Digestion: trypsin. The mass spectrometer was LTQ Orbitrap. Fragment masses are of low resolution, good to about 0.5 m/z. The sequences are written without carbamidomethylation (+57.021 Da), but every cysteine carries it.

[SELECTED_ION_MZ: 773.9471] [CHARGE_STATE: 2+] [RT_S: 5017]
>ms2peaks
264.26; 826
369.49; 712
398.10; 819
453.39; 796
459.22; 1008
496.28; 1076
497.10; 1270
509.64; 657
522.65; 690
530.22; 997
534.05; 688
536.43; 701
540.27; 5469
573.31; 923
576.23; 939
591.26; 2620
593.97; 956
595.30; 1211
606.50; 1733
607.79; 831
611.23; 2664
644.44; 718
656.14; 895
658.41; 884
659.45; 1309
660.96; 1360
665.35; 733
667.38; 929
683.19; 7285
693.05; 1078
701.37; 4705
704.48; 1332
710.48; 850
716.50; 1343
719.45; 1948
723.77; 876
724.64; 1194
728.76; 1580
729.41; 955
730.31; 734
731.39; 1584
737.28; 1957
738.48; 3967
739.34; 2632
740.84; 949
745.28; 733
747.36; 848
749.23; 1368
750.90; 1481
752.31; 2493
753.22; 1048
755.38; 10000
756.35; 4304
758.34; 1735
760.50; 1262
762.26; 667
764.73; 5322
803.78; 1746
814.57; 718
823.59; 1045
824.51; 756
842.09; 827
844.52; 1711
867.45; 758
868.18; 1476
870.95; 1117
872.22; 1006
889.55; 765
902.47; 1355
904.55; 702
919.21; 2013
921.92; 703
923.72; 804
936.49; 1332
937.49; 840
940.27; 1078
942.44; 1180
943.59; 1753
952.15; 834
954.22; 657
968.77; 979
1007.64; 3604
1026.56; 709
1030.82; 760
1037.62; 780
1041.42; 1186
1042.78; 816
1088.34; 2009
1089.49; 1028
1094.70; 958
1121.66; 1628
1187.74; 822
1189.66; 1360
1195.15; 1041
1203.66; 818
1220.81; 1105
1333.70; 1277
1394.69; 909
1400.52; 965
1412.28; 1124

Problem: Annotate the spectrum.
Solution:
- 540.27: y5 or b5
- 764.73: p-H2O²⁺
- 1007.64: y10
- 611.23: y6
- 1121.66: y11
- 1333.70: y13
- 1220.81: y12
- 823.59: b8
- 1094.70: b11
- 667.38: y13²⁺
- 1394.69: b14
- 710.48: b7
- 1203.66: y12-NH3
- 453.39: y4

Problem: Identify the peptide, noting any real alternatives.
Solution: NVIVNGLILASDGQK[+6.0201]
Certainty: 0.99
Alternatives: -